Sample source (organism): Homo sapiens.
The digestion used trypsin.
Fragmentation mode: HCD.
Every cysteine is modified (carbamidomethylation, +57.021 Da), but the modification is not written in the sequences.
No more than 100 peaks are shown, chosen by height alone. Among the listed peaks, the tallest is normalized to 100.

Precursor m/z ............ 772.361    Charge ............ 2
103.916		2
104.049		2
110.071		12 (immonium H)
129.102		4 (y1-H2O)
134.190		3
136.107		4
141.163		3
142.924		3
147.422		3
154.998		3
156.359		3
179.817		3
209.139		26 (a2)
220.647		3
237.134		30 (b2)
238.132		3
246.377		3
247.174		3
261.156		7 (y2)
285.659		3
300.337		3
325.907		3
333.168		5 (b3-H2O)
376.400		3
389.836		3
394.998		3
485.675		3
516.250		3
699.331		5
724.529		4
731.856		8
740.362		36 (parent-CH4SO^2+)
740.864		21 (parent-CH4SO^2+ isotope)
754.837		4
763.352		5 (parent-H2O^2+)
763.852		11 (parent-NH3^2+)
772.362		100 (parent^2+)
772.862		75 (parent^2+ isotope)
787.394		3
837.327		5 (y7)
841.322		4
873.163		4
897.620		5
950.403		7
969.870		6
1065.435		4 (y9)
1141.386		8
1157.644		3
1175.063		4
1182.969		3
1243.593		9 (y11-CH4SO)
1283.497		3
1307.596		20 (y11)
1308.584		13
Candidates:
1. HVNKDLGNM[Oxidation]EENK 90%
Mods: oxidation on M9; Chemical formula: C62H102N20O24S; Matched intensity: 71%; Bond coverage: 4 of 12; Organism: Homo sapiens; Residues whose order the peaks leave open: H1-V2, N3-K4, D5-L6, G7-E11, N12-K13